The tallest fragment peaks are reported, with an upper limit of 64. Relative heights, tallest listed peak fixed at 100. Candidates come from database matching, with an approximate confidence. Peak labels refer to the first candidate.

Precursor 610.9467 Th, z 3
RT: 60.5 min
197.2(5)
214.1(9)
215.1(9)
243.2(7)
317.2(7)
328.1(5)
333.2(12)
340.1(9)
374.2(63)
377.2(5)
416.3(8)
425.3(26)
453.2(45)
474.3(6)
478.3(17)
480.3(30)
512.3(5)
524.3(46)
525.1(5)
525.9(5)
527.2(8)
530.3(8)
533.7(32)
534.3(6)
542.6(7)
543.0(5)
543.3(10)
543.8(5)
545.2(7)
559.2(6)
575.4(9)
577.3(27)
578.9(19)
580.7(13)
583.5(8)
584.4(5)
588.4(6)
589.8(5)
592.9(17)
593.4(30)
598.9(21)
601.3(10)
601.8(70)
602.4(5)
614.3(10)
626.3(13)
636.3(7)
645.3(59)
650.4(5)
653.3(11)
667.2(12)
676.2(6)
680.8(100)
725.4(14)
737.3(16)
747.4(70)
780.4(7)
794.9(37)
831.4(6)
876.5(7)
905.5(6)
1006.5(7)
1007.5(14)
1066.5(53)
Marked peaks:
y12++ 680.8
y7+ 747.4
y7++ 374.2
y11++ 645.3
b9-H2O+ 1066.5
b5-H2O+ 524.3
b4-H2O+ 453.2
y14++ 794.9
b9-H2O++ 533.7
y5+ 593.4
y4+ 480.3
y13++ 737.3
y10++ 580.7
y3+ 333.2
b6-H2O+ 653.3
a2+ 215.1
y5-H2O+ 575.4
b3-H2O+ 340.1
a7+ 780.4
y11-H2O++ 636.3
y9-NH3+ 1006.5
b2+ 243.2
b12++ 676.2
b9++ 543.0
y9++ 512.3
y6+ 650.4
Ranking:
* ELDLAEHEM[+15.9949]PGLM[+15.9949]SAR (firm, 99%)
Modifications: oxidation on M9 and oxidation on M13
Calculated monoisotopic mass: 1829.8288 Da
Precursor mass error: -5.7 ppm
Share of listed intensity explained: 62%
Bond coverage: 11 of 15
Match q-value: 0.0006
Organism: Prymnesium parvum
Residues whose order the peaks leave open: E1-L2, E8-M9, S14-R16

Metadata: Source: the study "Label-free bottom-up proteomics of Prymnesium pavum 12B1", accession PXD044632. Sample: Prymnesium parvum. Digest: trypsin. Spectra from Orbitrap Fusion, fragmentation method CID. Expect fragment mass errors of up to 0.5 m/z.